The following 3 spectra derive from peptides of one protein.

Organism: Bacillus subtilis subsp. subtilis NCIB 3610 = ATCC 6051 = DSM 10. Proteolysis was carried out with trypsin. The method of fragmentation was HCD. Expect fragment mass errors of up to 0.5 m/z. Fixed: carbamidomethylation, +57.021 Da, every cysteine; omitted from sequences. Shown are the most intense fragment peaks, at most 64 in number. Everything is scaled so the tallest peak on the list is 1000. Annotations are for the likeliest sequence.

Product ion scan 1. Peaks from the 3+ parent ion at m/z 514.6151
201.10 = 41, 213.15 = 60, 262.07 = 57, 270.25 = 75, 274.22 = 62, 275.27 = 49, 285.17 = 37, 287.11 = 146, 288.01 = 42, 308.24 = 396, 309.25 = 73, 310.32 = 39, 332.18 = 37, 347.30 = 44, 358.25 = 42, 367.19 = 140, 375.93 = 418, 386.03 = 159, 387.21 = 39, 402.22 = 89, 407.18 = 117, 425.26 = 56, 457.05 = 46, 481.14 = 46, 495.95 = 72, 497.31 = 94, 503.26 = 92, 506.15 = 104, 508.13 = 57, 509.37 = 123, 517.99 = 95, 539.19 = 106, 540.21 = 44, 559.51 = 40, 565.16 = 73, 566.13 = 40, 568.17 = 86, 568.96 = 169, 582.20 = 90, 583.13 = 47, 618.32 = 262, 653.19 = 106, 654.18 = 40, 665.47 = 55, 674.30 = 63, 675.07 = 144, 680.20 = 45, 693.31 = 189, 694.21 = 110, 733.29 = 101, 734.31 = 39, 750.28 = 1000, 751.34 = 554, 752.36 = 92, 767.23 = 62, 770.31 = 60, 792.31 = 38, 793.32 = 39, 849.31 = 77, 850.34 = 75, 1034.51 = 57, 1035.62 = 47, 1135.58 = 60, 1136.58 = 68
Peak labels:
274.22 y2+ +VR
402.22 y3+ +Q
539.19 y4+ +H
270.25 y4++
653.19 y5+ +N
750.28 y6+ +P
375.93 y6++
849.31 y7+ +V
425.26 y7++
1034.51 y9+ +GQ
517.99 y9++
1135.58 y10+ +T
568.17 y10++
618.32 y11++ +V
674.30 y12++ +I
308.24 b3+ +GHI
407.18 b4+ +V
508.13 b5+ +T
565.16 b6+ +G
693.31 b7+ +Q
347.30 b7++
792.31 b8+ +V
733.29 y6-NH3+
540.21 y4+ M+1
654.18 y5+ M+1
694.21 b7+ M+1
734.31 y6-NH3+ M+1
751.34 y6+ M+1
1035.62 y9+ M+1
Suggested sequence: GHIVTGQVPNHQVR, probability 0.99

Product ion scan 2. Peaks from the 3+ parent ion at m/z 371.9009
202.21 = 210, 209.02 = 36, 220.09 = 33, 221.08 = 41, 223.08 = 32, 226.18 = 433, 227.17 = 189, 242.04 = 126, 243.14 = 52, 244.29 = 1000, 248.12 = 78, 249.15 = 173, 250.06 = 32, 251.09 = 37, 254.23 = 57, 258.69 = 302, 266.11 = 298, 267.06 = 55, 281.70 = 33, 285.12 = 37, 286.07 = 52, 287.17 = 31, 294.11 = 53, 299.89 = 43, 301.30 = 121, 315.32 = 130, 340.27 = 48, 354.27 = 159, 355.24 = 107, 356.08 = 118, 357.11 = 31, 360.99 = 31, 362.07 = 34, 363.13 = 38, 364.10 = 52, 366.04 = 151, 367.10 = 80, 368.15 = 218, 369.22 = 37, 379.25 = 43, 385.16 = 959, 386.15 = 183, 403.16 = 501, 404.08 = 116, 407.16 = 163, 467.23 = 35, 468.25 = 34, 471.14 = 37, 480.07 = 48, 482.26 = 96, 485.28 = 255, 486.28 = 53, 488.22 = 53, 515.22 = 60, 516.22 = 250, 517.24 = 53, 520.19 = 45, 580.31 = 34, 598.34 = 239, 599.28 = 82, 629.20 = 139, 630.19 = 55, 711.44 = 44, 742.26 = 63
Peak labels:
244.29 y2+ +PK
485.28 y4+ +IK
598.34 y5+ +L
711.44 y6+ +L
356.08 y6++
266.11 b2+ +HQ
403.16 b3+ +H
202.21 b3++
516.22 b4+ +L
258.69 b4++
629.20 b5+ +L
315.32 b5++
226.18 y2-H2O+
354.27 y3-H2O+
385.16 b3-H2O+
366.04 prec-H2O+++
404.08 b3+ M+1
486.28 y4+ M+1
517.24 b4+ M+1
599.28 y5+ M+1
630.19 b5+ M+1
Suggested sequence: HQHLLIKPK, probability 0.99

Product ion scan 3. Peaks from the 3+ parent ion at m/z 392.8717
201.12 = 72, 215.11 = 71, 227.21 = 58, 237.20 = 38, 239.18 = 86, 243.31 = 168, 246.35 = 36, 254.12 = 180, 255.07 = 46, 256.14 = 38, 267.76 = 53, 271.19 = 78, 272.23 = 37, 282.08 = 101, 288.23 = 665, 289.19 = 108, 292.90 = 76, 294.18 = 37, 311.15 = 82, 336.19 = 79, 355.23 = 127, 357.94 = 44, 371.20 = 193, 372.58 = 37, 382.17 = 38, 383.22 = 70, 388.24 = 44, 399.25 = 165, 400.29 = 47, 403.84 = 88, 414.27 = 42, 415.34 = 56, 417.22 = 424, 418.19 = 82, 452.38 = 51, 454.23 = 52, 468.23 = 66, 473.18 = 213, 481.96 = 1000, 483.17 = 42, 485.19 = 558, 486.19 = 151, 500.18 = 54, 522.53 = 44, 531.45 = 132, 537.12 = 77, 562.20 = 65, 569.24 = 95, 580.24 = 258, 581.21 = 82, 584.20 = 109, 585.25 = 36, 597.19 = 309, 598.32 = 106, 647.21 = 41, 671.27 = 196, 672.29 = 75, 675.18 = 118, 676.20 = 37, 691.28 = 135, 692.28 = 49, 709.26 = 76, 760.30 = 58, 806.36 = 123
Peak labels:
288.23 y2+ +IR
417.22 y3+ +E
580.24 y4+ +Y
709.26 y5+ +E
355.23 y5++
806.36 y6+ +P
403.84 y6++
481.96 y7++ +R
531.45 y8++ +V
215.11 b2+ +DV
371.20 b3+ +R
468.23 b4+ +P
597.19 b5+ +E
760.30 b6+ +Y
271.19 y2-NH3+
399.25 y3-H2O+
691.28 y5-H2O+
400.29 y3-H2O+ M+1
418.19 y3+ M+1
581.21 y4+ M+1
598.32 b5+ M+1
Suggested sequence: DVRPEYEIR, probability 0.99

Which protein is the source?
Putative teichuronic acid biosynthesis glycosyltransferase TuaC (tuaC, O32272).

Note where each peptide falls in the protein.
DVRPEYEIR (60-68), GHIVTGQVPNHQVR (266-279), HQHLLIKPK (326-334).

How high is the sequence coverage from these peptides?
Coverage = 32/389 residues = 8%.